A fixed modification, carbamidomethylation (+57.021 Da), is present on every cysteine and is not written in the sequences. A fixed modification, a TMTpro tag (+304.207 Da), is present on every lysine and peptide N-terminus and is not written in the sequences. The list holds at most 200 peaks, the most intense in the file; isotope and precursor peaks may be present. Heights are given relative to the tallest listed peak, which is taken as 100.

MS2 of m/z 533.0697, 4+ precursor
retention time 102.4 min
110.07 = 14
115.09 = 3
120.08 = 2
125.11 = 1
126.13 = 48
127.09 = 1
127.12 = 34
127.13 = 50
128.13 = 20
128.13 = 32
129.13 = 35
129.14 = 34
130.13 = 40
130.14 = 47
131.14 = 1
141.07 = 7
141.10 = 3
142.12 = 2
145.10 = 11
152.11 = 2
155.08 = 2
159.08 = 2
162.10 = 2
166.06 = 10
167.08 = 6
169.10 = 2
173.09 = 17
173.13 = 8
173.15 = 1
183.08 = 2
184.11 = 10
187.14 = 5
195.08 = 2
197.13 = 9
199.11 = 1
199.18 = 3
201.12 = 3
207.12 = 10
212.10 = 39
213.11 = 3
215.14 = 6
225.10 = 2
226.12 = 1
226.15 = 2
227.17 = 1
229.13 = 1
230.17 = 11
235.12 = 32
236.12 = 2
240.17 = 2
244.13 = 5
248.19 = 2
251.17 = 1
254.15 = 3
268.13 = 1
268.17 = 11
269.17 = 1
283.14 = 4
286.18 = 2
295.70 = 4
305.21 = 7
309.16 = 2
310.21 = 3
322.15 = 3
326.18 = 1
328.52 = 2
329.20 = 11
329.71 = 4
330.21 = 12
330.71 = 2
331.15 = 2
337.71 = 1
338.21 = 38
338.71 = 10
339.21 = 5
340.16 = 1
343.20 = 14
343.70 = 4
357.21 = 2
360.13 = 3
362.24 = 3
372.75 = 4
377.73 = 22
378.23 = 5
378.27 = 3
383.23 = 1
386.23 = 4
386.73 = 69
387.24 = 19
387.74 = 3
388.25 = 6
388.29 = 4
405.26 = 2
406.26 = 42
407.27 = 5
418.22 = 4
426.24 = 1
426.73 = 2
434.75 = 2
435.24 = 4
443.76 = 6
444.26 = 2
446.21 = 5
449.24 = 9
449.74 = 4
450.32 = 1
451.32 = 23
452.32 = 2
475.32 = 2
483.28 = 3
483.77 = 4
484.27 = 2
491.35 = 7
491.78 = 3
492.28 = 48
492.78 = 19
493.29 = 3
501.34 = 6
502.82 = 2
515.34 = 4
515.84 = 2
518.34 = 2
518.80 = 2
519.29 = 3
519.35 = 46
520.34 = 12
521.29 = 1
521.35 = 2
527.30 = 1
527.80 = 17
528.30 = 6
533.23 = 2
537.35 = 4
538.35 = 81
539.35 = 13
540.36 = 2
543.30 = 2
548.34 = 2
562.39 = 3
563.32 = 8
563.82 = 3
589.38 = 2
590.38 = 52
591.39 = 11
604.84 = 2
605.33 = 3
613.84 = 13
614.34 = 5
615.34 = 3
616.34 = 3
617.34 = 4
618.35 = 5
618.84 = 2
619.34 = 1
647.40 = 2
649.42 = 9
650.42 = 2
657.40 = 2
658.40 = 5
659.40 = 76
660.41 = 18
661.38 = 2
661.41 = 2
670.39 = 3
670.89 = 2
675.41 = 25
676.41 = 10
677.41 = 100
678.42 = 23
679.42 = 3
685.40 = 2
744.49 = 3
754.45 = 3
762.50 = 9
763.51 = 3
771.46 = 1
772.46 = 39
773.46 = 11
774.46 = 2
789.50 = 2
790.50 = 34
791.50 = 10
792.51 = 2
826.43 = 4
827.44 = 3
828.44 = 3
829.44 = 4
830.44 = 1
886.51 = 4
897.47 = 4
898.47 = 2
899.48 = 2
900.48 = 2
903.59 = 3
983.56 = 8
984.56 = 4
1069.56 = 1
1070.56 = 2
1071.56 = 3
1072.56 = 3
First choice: TIASLLTAAPNPHSK
Probability: 99%
Monoisotopic mass: 2128.2501 Da | Error: -0.2 ppm | Intensity explained: 87% | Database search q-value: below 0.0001 | Source protein: Synaptopodin 2-like protein (SYNPO2L, Q9H987) | Neutral mass: 2128.250 Da | Order taken from the database: none
Labelled peaks:
451.32: y1
538.35: y2
675.41: y3
338.21: y3++
772.46: y4
386.73: y4++
886.51: y5
443.76: y5++
983.56: y6
492.28: y6++
328.52: y6+++
527.80: y7++
563.32: y8++
613.84: y9++
670.39: y10++
406.26: b1
519.35: b2
590.38: b3
677.41: b4
790.50: b5
903.59: b6
520.34: y2-H2O
657.40: y3-H2O
329.20: y3-H2O++
754.45: y4-H2O
377.73: y4-H2O++
434.75: y5-H2O++
435.24: y5-NH3++
483.28: y6-H2O++
483.77: y6-NH3++
518.80: y7-H2O++
519.29: y7-NH3++
604.84: y9-H2O++
605.33: y9-NH3++
661.38: y10-H2O++
501.34: b2-H2O
659.40: b4-H2O
378.27: a1
491.35: a2
562.39: a3
649.42: a4
762.50: a5
141.07: internal AS-H2O
141.10: internal AP-CO
145.10: internal TA-CO
155.08: internal TA-H2O
159.08: internal AS
169.10: internal AP
173.09: internal TA
173.13: internal SL-CO
184.11: internal PN-CO
187.14: internal LT-CO
197.13: internal LT-H2O
199.18: internal LL-CO
201.12: internal SL
207.12: internal PH-CO
212.10: internal PN
215.14: internal LT
225.10: internal HS
226.12: internal TAA-H2O
227.17: internal LL
235.12: internal PH
244.13: internal TAA
268.17: internal LTA-H2O
283.14: internal APN
286.18: internal LTA
309.16: internal PNP
322.15: internal PHS
357.21: internal LTAA
446.21: internal PNPH
110.07: imm H
305.21: tag ion
126.13: reporter
127.12: reporter
127.13: reporter
128.13: reporter
128.13: reporter
129.13: reporter
129.14: reporter
130.13: reporter
130.14: reporter
131.14: reporter
213.11: internal PN isotope
236.12: internal PH isotope
269.17: internal LTA-H2O isotope
329.71: y3-H2O++ isotope
338.71: y3++ isotope
339.21: y3++ 2nd isotope
378.23: y4-H2O++ isotope
387.24: y4++ isotope
387.74: y4++ 2nd isotope
407.27: b1 isotope
444.26: y5++ isotope
452.32: y1 isotope
484.27: y6-NH3++ isotope
492.78: y6++ isotope
493.29: y6++ 2nd isotope
521.35: y2-H2O isotope
528.30: y7++ isotope
539.35: y2 isotope
540.36: y2 2nd isotope
563.82: y8++ isotope
591.39: b3 isotope
614.34: y9++ isotope
650.42: a4 isotope
660.41: b4-H2O isotope
661.41: b4-H2O 2nd isotope
670.89: y10++ isotope
676.41: y3 isotope
678.42: b4 isotope
679.42: b4 2nd isotope
763.51: a5 isotope
773.46: y4 isotope
774.46: y4 2nd isotope
791.50: b5 isotope
792.51: b5 2nd isotope
984.56: y6 isotope

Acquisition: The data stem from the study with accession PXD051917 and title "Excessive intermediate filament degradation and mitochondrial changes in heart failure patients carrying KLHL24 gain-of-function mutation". Species sampled: Homo sapiens. Proteolysis: trypsin. For these measurements the instrument was Orbitrap Exploris 480 and fragmentation was done by HCD.